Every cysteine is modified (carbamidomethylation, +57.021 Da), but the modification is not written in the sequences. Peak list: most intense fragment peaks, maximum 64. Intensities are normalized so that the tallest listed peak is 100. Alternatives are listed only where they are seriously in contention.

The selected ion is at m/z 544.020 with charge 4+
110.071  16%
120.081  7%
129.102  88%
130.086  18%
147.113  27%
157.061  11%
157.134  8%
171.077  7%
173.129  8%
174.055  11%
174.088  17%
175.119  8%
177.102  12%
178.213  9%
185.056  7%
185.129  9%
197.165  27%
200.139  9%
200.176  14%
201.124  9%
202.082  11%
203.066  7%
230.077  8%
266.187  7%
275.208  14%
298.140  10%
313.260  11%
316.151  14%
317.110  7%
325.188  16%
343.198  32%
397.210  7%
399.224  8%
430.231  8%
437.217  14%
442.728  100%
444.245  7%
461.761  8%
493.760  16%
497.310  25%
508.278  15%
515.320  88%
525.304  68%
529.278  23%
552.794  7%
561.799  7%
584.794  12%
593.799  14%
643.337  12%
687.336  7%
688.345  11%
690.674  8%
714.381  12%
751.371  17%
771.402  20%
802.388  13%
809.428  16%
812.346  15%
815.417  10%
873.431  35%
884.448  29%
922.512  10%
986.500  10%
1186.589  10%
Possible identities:
- NSDNIKTDVEALANHM[+15.9949]EKK	99%
Modified residues: oxidation on M16
Chemical formula: C89H149N27O34S
Theoretical neutral mass: 2172.0481 Da
Intensity explained: 42%
Order not shown by the fragments: N1-S2, N4-I5, T7-D8, H15-E17
Marked peaks:
y1-H2O: 129.102
y7: 873.431
y1: 147.113
y9²⁺: 529.278
y1-NH3: 130.086
a2: 174.088
y13²⁺: 751.371
y8²⁺: 493.760
y7-CH4SO: 809.428
Imm-H: 110.071
y10²⁺: 593.799
y7²⁺: 437.217
y2: 275.208
internal TDV: 316.151
y6: 802.388
y11²⁺: 643.337
y10-H2O²⁺: 584.794
b2: 202.082
y5: 688.345
y14²⁺: 815.417
y8-CH4SO: 922.512
y10: 1186.589
internal TDV-H2O: 298.140
y8-CH4SO²⁺: 461.761
b3: 317.110
b2-NH3: 185.056
y10-CH4SO²⁺: 561.799
internal KTDV: 444.245

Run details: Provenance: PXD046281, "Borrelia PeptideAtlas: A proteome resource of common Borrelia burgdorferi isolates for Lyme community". The origin of the sample is Borreliella burgdorferi. Conditions of this sample: run type: fraction series; strain: B31-5A4; extract: total proteome, high pH reversed-phase fractionation; fraction: fraction 12.